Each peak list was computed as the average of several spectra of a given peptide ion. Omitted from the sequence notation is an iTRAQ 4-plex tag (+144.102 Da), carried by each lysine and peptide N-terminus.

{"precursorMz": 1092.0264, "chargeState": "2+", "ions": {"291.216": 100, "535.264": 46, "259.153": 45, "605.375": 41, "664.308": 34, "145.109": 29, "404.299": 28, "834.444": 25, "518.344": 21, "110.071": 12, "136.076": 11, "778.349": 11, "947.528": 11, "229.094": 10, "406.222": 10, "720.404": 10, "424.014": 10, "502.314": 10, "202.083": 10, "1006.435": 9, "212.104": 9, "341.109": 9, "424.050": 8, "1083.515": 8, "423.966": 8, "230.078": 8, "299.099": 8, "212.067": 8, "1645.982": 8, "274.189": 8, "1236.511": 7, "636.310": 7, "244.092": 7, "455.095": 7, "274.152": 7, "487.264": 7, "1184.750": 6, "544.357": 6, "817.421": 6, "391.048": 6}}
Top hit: NFEENNNTELNDSNIK, probability 99%
PTMs: only the fixed ones | Calculated monoisotopic mass: 2182.0382 Da | Explained intensity: 77% | Order not fixed by the main ion series: T8-E9
Annotated peaks: y1 (291.216) | y2 (404.299) | y3 (518.344) | y4 (605.375) | y5 (720.404) | y6 (834.444) | y7 (947.528) | b1 (259.153) | b2 (406.222) | b3 (535.264) | b4 (664.308) | b5 (778.349) | b7 (1006.435) | y1-NH3 (274.189) | y6-NH3 (817.421) | a4 (636.310) | precursor-NH3++ (1083.515) | internal-SN (202.083) | internal-NN (229.094) | internal-ND (230.078) | internal-EN (244.092) | intact tag (145.109)

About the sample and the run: Organism(s): Plasmodium falciparum. Dissociation method: HCD.